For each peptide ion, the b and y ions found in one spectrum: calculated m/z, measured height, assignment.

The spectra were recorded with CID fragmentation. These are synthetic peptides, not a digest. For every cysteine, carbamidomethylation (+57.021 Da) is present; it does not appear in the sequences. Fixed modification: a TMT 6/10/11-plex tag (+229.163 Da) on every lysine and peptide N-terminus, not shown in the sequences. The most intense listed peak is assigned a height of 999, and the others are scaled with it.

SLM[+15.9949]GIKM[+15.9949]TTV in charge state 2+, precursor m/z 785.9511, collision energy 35
- 317.202 / 170 = b1
- 412.741 / 30 = y5(2+)
- 430.286 / 260 = b2
- 467.217 / 20 = y4
- 552.846 / 360 = b6(2+)
- 571.312 / 40 = y8(2+)
- 577.322 / 230 = b3
- 626.364 / 270 = b7(2+)
- 627.854 / 30 = y9(2+)
- 634.343 / 90 = b4
- 676.888 / 500 = b8(2+)
- 727.412 / 999 = b9(2+)
- 747.427 / 340 = b5
- 824.475 / 310 = y5
- 937.559 / 40 = y6
- 994.580 / 340 = y7
- 1104.685 / 70 = b6
- 1141.616 / 150 = y8
- 1251.721 / 10 = b7
- 1254.700 / 100 = y9
- 1352.768 / 110 = b8

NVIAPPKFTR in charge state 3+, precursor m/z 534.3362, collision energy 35
- 175.119 / 270 = y1
- 276.167 / 20 = y2
- 344.213 / 260 = b1
- 423.235 / 40 = y3
- 439.276 / 60 = y5(2+)
- 443.282 / 509 = b2
- 487.803 / 789 = y6(2+)
- 523.321 / 310 = y7(2+)
- 556.366 / 390 = b3
- 579.863 / 509 = y8(2+)
- 589.887 / 380 = b7(2+)
- 627.403 / 669 = b4
- 629.398 / 440 = y9(2+)
- 663.421 / 300 = b8(2+)
- 713.945 / 919 = b9(2+)
- 724.456 / 999 = b5
- 780.493 / 20 = y4
- 877.546 / 60 = y5
- 974.598 / 250 = y6
- 1045.636 / 130 = y7
- 1158.720 / 40 = y8

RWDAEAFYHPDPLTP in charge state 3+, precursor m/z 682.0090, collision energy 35
- 344.192 / 65 = b3(2+)
- 427.255 / 43 = y4
- 444.232 / 22 = b5(2+)
- 572.351 / 65 = b2
- 634.817 / 130 = b8(2+)
- 639.335 / 87 = y6
- 643.806 / 999 = y11(2+)
- 703.346 / 261 = b9(2+)
- 809.386 / 999 = b11(2+)
- 914.454 / 261 = b13(2+)
- 964.978 / 195 = b14(2+)

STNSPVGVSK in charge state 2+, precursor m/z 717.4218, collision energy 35
- 317.202 / 100 = b1
- 376.276 / 330 = y1
- 408.263 / 10 = y6(2+)
- 418.250 / 80 = b2
- 463.308 / 539 = y2
- 508.801 / 20 = y8(2+)
- 532.293 / 300 = b3
- 559.324 / 20 = y9(2+)
- 562.376 / 130 = y3
- 619.398 / 999 = y4
- 815.446 / 969 = b6
- 872.468 / 180 = b7
- 902.551 / 230 = y7
- 971.536 / 320 = b8
- 1016.594 / 140 = y8
- 1058.568 / 150 = b9
- 1117.641 / 150 = y9

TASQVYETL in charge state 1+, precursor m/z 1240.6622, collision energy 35
- 402.255 / 50 = b2
- 489.287 / 80 = b3
- 617.346 / 460 = b4
- 716.414 / 619 = b5
- 879.477 / 480 = b6
- 1008.520 / 999 = b7
- 1109.568 / 599 = b8

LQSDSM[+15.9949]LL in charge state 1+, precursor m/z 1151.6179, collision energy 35
- 343.254 / 40 = b1
- 471.313 / 130 = b2
- 558.345 / 60 = b3
- 673.372 / 999 = b4
- 760.404 / 200 = b5
- 809.371 / 40 = y7
- 907.439 / 340 = b6
- 1020.523 / 699 = b7

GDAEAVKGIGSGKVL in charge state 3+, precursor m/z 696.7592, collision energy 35
- 231.170 / 10 = y2
- 287.192 / 20 = b1
- 402.219 / 400 = b2
- 473.256 / 40 = b3
- 565.335 / 450 = b7(2+)
- 588.428 / 40 = y3
- 593.845 / 500 = b8(2+)
- 602.298 / 300 = b4
- 645.450 / 160 = y4
- 650.387 / 569 = b9(2+)
- 658.937 / 979 = y9(2+)
- 673.335 / 210 = b5
- 678.898 / 180 = b10(2+)
- 708.471 / 130 = y10(2+)
- 722.414 / 130 = b11(2+)
- 732.482 / 150 = y5
- 743.990 / 559 = y11(2+)
- 750.925 / 50 = b12(2+)
- 772.404 / 170 = b6
- 789.503 / 569 = y6
- 808.511 / 120 = y12(2+)
- 844.030 / 999 = y13(2+)
- 901.543 / 200 = y14(2+)
- 902.587 / 130 = y7
- 959.609 / 440 = y8
- 1129.662 / 20 = b7
- 1299.767 / 20 = b9
- 1316.867 / 20 = y9
- 1415.935 / 10 = y10

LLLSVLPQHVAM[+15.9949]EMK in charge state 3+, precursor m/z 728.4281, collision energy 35
- 343.254 / 143 = b1
- 376.276 / 387 = y1
- 427.719 / 20 = y5(2+)
- 456.338 / 122 = b2
- 477.254 / 61 = y6(2+)
- 507.316 / 204 = y2
- 545.783 / 245 = y7(2+)
- 569.422 / 102 = b3
- 615.892 / 999 = b9(2+)
- 636.359 / 245 = y3
- 656.454 / 143 = b4
- 658.339 / 550 = y9(2+)
- 665.426 / 591 = b10(2+)
- 700.945 / 550 = b11(2+)
- 714.881 / 184 = y10(2+)
- 755.523 / 265 = b5
- 764.415 / 41 = y11(2+)
- 774.463 / 224 = b12(2+)
- 783.394 / 204 = y4
- 807.931 / 82 = y12(2+)
- 838.984 / 265 = b13(2+)
- 854.431 / 754 = y5
- 864.473 / 61 = y13(2+)
- 868.607 / 673 = b6
- 904.504 / 245 = b14(2+)
- 921.015 / 82 = y14(2+)
- 953.500 / 204 = y6
- 965.660 / 41 = b7
- 1090.559 / 61 = y7
- 1093.718 / 245 = b8
- 1230.777 / 20 = b9
- 1315.670 / 41 = y9

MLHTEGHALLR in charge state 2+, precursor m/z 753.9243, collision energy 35
- 288.203 / 44 = y2
- 305.195 / 11 = y5(2+)
- 333.706 / 187 = y6(2+)
- 361.211 / 702 = b1
- 398.227 / 22 = y7(2+)
- 401.287 / 351 = y3
- 472.324 / 121 = y4
- 474.295 / 626 = b2
- 517.281 / 44 = y9(2+)
- 518.266 / 373 = b7(2+)
- 553.784 / 626 = b8(2+)
- 573.823 / 77 = y10(2+)
- 609.383 / 132 = y5
- 610.326 / 604 = b9(2+)
- 611.354 / 527 = b3
- 666.405 / 999 = y6
- 712.401 / 252 = b4
- 795.447 / 362 = y7
- 841.444 / 494 = b5
- 896.495 / 648 = y8
- 898.465 / 241 = b6
- 1033.554 / 768 = y9
- 1035.524 / 307 = b7
- 1106.561 / 77 = b8
- 1146.638 / 450 = y10
- 1219.646 / 88 = b9
- 1332.730 / 252 = b10

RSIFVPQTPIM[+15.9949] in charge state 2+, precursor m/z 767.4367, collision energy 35
- 279.137 / 10 = y2
- 376.190 / 190 = y3
- 386.271 / 30 = b1
- 416.766 / 40 = b5(2+)
- 465.292 / 30 = b6(2+)
- 473.303 / 20 = b2
- 477.238 / 100 = y4
- 529.321 / 30 = b7(2+)
- 579.845 / 220 = b8(2+)
- 586.387 / 90 = b3
- 605.296 / 30 = y5
- 628.372 / 90 = b9(2+)
- 684.914 / 350 = b10(2+)
- 702.349 / 519 = y6
- 733.456 / 130 = b4
- 801.417 / 60 = y7
- 832.524 / 999 = b5
- 929.577 / 50 = b6
- 948.486 / 20 = y8
- 1057.636 / 150 = b7
- 1061.570 / 10 = y9
- 1158.683 / 310 = b8
- 1368.820 / 30 = b10

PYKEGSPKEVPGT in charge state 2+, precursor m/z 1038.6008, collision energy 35
- 787.979 / 120 = b8(2+)
- 847.544 / 40 = b3
- 852.500 / 629 = b9(2+)
- 859.509 / 10 = y6
- 902.035 / 999 = b10(2+)
- 950.561 / 40 = b11(2+)
- 956.561 / 80 = y7
- 976.587 / 120 = b4
- 979.072 / 90 = b12(2+)
- 1100.615 / 40 = y9
- 1120.640 / 60 = b6
- 1229.657 / 20 = y10
- 1803.062 / 10 = b10

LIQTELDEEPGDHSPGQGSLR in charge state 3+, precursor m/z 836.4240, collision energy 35
- 288.203 / 69 = y2
- 343.254 / 69 = b1
- 432.257 / 103 = y4
- 456.338 / 103 = b2
- 469.744 / 69 = y9(2+)
- 584.397 / 172 = b3
- 604.294 / 999 = y12(2+)
- 617.337 / 69 = y6
- 668.816 / 69 = y13(2+)
- 685.445 / 138 = b4
- 714.389 / 827 = y7
- 733.337 / 276 = y14(2+)
- 790.850 / 103 = y15(2+)
- 801.421 / 551 = y8
- 814.487 / 586 = b5
- 847.392 / 69 = y16(2+)
- 853.925 / 103 = b13(2+)
- 897.441 / 379 = b14(2+)
- 911.914 / 172 = y17(2+)
- 927.571 / 138 = b6
- 938.480 / 241 = y9
- 1038.508 / 103 = b17(2+)
- 1042.598 / 413 = b7
- 1053.507 / 34 = y10
- 1067.019 / 207 = b18(2+)
- 1083.009 / 103 = y20(2+)
- 1110.529 / 69 = y11
- 1167.077 / 69 = b20(2+)
- 1171.641 / 241 = b8
- 1207.581 / 276 = y12
- 1300.683 / 620 = b9
- 1569.785 / 69 = b12

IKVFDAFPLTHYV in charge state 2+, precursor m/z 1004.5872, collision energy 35
- 418.208 / 110 = y3
- 519.256 / 80 = y4
- 566.860 / 100 = b6(2+)
- 605.301 / 20 = y10(2+)
- 632.340 / 10 = y5
- 640.394 / 320 = b7(2+)
- 688.921 / 90 = b8(2+)
- 700.512 / 70 = b2
- 729.393 / 420 = y6
- 745.463 / 300 = b9(2+)
- 795.987 / 490 = b10(2+)
- 799.581 / 70 = b3
- 833.464 / 170 = y12(2+)
- 864.516 / 839 = b11(2+)
- 876.461 / 70 = y7
- 946.649 / 999 = b4
- 947.499 / 410 = y8
- 1061.676 / 819 = b5
- 1062.526 / 280 = y9
- 1132.713 / 190 = b6
- 1209.594 / 30 = y10
- 1279.781 / 909 = b7
- 1308.662 / 20 = y11
- 1376.834 / 30 = b8
- 1489.918 / 220 = b9
- 1590.966 / 220 = b10
- 1665.920 / 20 = y12